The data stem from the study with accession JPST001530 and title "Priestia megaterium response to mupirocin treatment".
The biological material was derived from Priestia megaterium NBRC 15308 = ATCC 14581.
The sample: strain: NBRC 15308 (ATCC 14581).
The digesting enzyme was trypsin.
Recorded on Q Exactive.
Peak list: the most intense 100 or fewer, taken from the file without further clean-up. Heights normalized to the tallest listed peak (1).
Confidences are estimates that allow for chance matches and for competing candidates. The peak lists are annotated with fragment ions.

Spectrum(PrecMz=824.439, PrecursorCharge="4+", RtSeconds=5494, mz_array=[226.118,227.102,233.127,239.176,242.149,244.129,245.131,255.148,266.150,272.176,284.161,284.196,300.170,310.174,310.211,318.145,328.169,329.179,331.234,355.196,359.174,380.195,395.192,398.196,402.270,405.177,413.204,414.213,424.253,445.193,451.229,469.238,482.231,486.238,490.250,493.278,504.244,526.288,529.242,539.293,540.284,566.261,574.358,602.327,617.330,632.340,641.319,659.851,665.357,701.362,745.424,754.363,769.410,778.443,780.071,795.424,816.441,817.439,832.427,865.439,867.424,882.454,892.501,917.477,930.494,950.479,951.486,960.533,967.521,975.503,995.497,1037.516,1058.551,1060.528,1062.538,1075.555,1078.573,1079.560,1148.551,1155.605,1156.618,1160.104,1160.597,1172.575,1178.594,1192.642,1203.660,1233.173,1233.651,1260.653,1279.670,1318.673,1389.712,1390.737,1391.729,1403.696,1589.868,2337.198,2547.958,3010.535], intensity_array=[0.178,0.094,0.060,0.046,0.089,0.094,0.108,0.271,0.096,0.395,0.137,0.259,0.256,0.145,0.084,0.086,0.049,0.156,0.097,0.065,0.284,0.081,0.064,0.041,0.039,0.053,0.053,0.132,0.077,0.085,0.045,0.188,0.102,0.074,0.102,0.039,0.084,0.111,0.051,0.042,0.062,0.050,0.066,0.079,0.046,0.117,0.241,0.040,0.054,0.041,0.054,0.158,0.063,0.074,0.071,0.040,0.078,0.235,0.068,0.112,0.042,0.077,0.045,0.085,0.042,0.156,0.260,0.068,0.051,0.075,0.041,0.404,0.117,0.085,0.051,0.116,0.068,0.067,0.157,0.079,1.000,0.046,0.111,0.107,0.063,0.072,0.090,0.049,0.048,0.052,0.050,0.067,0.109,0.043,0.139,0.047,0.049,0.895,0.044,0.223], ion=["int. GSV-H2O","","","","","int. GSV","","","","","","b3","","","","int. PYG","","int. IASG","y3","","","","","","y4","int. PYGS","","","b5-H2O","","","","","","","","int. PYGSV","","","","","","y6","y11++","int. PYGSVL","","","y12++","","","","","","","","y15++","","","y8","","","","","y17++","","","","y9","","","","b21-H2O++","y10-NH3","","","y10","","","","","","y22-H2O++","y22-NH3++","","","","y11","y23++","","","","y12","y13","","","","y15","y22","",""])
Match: GLIASGMSIKPYGSVLMTVADKDKEEATALAK (prob. 90%)
Modified residues: none
Chemical formula: C144H244N36O47S2
Monoisotopic mass: 3293.7251 Da
Backbone bonds with an ion: 14 of 31
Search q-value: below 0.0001
Protein: Carbamoyl phosphate synthase large chain (carB, A0A0B6AD44)
Position in protein: 924-955
Observed mass: 3293.727 Da
Further peaks fit a co-eluting peptide: WLNPEKNPVIIQSPVSELDKY, charge 3, m/z 823.77; its peaks: b2 300.17, y2 310.17, b3 414.21, y6 754.36, y8 950.48, y12 1391.73